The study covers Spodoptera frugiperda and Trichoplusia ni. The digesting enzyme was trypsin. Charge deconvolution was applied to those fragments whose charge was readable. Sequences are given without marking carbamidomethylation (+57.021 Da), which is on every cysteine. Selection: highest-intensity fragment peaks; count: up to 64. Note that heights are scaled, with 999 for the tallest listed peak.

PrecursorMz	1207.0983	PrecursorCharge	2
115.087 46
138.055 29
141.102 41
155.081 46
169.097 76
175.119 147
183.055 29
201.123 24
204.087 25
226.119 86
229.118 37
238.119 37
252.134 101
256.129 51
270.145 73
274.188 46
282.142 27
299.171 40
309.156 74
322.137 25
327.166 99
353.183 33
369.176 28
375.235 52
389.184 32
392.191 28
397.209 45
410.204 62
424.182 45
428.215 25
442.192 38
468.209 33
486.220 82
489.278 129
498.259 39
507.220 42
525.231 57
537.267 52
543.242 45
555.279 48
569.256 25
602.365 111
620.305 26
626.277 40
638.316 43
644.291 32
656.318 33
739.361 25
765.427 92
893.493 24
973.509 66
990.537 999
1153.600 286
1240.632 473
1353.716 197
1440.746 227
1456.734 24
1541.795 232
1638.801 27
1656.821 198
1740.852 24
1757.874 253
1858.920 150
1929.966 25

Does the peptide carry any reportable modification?
Modifications to report: none.

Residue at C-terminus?
Residue: arginine (R).

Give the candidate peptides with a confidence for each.
LDTGPATTDTSLSYPQYLNTVR
Assignment confidence: near certain
Close rivals: none in contention

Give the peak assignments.
990.537	y8
1240.632	y10
1153.600	y9
1757.874	y15
1541.795	y13
1440.746	y12
1656.821	y14
1353.716	y11
1858.920	y16
175.119	y1
489.278	y4
602.365	y5
252.134	int. PAT-H2O
327.166	int. TGPA
765.427	y6
226.119	int. PQ
486.220	int. PATTD
169.097	int. PA
270.145	int. PAT
973.509	y8-NH3
537.267	b6-H2O
375.235	y3
256.129	int. TGP
555.279	b6
155.081	int. GP
274.188	y2
638.316	b7-H2O
141.102	int. PA-CO
238.119	int. TGP-H2O
229.118	b2
389.184	int. YPQ
369.176	b4-H2O
1638.801	y14-H2O
1929.966	y17
739.361	b8-H2O
1740.852	y15-NH3
201.123	a2
893.493	y7

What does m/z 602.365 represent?
m/z 602.365 represents y5, namely the last 5 residues (LNTVR), charge 1+.

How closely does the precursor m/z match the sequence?
The m/z calculates to 1207.0977, so the error is +0.5 ppm.